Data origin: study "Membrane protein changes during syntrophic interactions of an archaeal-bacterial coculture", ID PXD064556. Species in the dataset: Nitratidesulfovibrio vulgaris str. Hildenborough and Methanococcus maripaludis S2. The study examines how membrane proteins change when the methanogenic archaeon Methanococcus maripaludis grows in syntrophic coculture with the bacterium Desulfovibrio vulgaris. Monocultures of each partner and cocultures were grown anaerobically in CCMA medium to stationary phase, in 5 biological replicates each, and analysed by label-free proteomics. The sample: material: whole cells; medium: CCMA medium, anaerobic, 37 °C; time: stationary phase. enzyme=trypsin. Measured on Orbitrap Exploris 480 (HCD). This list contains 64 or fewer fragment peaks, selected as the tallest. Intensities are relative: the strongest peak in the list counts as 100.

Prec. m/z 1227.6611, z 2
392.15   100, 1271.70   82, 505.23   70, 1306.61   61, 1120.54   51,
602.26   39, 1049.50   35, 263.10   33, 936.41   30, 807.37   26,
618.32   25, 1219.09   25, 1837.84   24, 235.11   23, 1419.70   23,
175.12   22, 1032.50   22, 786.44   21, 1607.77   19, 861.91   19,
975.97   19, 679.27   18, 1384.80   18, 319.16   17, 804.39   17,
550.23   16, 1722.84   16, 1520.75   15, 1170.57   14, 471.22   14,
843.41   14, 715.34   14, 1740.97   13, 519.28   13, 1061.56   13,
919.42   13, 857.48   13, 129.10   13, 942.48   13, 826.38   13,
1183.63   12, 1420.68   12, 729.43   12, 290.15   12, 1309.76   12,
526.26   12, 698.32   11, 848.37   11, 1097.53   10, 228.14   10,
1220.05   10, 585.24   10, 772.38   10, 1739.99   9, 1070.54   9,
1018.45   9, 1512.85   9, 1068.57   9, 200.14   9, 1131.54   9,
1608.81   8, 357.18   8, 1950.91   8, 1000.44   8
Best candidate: NIENMIGAVQIPLGFAGPISIN[Deamidated]GK, strong, 95%
Observed mass: 2453.308 Da
Residues the ladder does not order: N1-I2, P12-L13, G14-F15, P18-I19, S20-I21, N22-K24
Ions assigned:
392.15   100 unassigned, 1271.70   82 y13, 505.23   70 unassigned, 1306.61   61 unassigned, 1120.54   51 unassigned,
602.26   39 b5, 1049.50   35 unassigned, 263.10   33 unassigned, 936.41   30 unassigned, 807.37   26 unassigned,
618.32   25 unassigned, 1219.09   25 unassigned, 1837.84   24 unassigned, 235.11   23 unassigned, 1419.70   23 unassigned,
175.12   22 unassigned, 1032.50   22 unassigned, 786.44   21 y8, 1607.77   19 unassigned, 861.91   19 unassigned,
975.97   19 unassigned, 679.27   18 unassigned, 1384.80   18 y14, 319.16   17 y3, 804.39   17 unassigned,
550.23   16 unassigned, 1722.84   16 unassigned, 1520.75   15 unassigned, 1170.57   14 unassigned, 471.22   14 b4,
843.41   14 b8, 715.34   14 b6, 1740.97   13 unassigned, 519.28   13 y5, 1061.56   13 y11,
919.42   13 unassigned, 857.48   13 y9, 129.10   13 y1-H2O, 942.48   13 b9, 826.38   13 b8-NH3,
1183.63   12 b11, 1420.68   12 unassigned, 729.43   12 y7, 290.15   12 unassigned, 1309.76   12 unassigned,
526.26   12 unassigned, 698.32   11 b6-NH3, 848.37   11 unassigned, 1097.53   10 unassigned, 228.14   10 b2,
1220.05   10 unassigned, 585.24   10 b5-NH3, 772.38   10 b7, 1739.99   9 y18, 1070.54   9 b10,
1018.45   9 unassigned, 1512.85   9 y15, 1068.57   9 unassigned, 200.14   9 a2, 1131.54   9 unassigned,
1608.81   8 unassigned, 357.18   8 b3, 1950.91   8 unassigned, 1000.44   8 unassigned